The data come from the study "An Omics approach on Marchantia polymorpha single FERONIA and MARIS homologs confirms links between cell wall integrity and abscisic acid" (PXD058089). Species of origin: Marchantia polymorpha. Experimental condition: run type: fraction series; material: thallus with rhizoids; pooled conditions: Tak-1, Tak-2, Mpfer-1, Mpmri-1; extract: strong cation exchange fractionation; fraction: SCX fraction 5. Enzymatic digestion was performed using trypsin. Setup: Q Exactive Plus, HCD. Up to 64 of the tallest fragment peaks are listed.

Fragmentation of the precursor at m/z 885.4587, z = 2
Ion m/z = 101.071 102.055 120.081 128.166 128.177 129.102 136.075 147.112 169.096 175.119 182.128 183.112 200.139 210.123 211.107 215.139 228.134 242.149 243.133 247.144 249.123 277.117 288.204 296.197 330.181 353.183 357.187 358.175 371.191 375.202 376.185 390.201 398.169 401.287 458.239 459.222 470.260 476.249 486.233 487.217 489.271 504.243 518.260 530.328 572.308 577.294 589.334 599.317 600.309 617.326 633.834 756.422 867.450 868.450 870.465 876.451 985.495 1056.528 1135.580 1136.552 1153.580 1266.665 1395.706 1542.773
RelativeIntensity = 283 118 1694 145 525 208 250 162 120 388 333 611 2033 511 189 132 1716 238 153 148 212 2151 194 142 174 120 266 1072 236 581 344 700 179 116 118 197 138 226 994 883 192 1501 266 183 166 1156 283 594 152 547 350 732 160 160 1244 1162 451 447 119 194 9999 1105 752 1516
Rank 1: QVFELPADNPEEILR
P(correct): 0.99
Runners-up: n/a
PTMs: none; Molecular formula: C79H124N20O26; Calculated mass: 1768.8996 Da; Precursor mass error: +1.9 ppm; Matched intensity: 89%; Protein match: Diacylglycerol kinase (AXG93_3256s1400, A0A176VKG7); Location: 112-126; Observed mass: 1768.903 Da; Order taken from the database: Q1-V2, P10-E11
What each peak is:
| m/z | ion |
|---|---|
| 175.119 | y1 |
| 288.204 | y2 |
| 401.287 | y3 |
| 530.328 | y4 |
| 756.422 | y6 |
| 870.465 | y7 |
| 985.495 | y8 |
| 1056.528 | y9 |
| 1153.580 | y10 |
| 577.294 | y10 2+ |
| 1266.665 | y11 |
| 633.834 | y11 2+ |
| 1395.706 | y12 |
| 1542.773 | y13 |
| 228.134 | b2 |
| 375.202 | b3 |
| 504.243 | b4 |
| 617.326 | b5 |
| 1135.580 | y10-H2O |
| 1136.552 | y10-NH3 |
| 210.123 | b2-H2O |
| 211.107 | b2-NH3 |
| 357.187 | b3-H2O |
| 358.175 | b3-NH3 |
| 486.233 | b4-H2O |
| 487.217 | b4-NH3 |
| 599.317 | b5-H2O |
| 101.071 | a1 |
| 200.139 | a2 |
| 476.249 | a4 |
| 589.334 | a5 |
| 876.451 | prec-H2O 2+ |
| 169.096 | internal PA |
| 215.139 | internal EL-CO |
| 243.133 | internal EL |
| 247.144 | internal VF |
| 249.123 | internal FE-CO |
| 277.117 | internal FE |
| 376.185 | internal VFE |
| 390.201 | internal FEL |
| 398.169 | internal PADN |
| 489.271 | internal VFEL |
| 102.055 | imm. E |
| 120.081 | imm. F |